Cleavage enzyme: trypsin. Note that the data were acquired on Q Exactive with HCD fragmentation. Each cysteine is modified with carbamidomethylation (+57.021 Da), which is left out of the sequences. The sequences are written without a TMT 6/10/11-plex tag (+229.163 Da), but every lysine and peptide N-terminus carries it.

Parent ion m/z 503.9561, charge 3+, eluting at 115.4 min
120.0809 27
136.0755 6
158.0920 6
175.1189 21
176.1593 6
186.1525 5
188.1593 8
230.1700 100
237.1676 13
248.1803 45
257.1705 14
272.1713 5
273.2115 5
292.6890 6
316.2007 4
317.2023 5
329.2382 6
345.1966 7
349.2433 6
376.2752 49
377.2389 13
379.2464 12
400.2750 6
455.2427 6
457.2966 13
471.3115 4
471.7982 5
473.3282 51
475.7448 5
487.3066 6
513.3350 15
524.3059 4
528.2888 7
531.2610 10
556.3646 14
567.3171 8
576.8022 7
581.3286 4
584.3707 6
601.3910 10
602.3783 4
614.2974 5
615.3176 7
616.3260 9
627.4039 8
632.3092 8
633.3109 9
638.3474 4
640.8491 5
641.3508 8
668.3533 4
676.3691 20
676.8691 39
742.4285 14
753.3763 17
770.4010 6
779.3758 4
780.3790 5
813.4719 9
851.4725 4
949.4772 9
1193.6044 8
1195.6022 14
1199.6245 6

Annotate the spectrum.
120.08 (immonium F), 230.17 (whole tag), 237.17 (y2^2+), 349.24 (a1), 376.28 (y1), 377.24 (b1), 379.25 (y5^2+), 455.24 (b6^2+), 473.33 (y2), 524.31 (b2), 567.32 (y9^2+), 581.33 (b3), 601.39 (y4), 638.35 (b4), 753.38 (b5), 949.48 (b7-17)

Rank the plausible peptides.
- FFGGDRGAPK (high)